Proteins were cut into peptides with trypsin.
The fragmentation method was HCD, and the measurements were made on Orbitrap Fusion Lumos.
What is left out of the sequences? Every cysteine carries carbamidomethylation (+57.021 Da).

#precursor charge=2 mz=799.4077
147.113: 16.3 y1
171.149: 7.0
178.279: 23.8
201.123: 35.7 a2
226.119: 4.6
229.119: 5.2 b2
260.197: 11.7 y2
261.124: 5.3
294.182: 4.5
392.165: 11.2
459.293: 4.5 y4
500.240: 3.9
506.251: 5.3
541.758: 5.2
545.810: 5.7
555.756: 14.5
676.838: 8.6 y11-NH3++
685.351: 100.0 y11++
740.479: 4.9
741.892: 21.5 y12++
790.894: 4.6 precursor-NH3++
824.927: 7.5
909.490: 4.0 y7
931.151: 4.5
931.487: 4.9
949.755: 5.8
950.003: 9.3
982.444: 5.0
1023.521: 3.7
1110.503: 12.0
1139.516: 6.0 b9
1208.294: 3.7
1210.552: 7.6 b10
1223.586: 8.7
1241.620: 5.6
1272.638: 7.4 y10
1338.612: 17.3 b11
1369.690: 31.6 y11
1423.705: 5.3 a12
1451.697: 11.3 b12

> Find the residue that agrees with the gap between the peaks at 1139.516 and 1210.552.
Measured gap 71.036 versus residue mass 71.037: a match to alanine (A).

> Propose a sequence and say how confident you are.
DIPSFERYMAQLK
Estimated confidence: almost certain, 99%
Competing matches: none

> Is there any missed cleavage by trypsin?
1; cleavage was missed after R7.

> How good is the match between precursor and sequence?
Calculated m/z 799.4058 implies an error of +2.4 ppm.

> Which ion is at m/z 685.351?
m/z 685.351 is identified as y11++, representing the last 11 residues (PSFERYMAQLK), charge 2+.

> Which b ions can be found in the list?
b2, b9, b10, b11 and b12.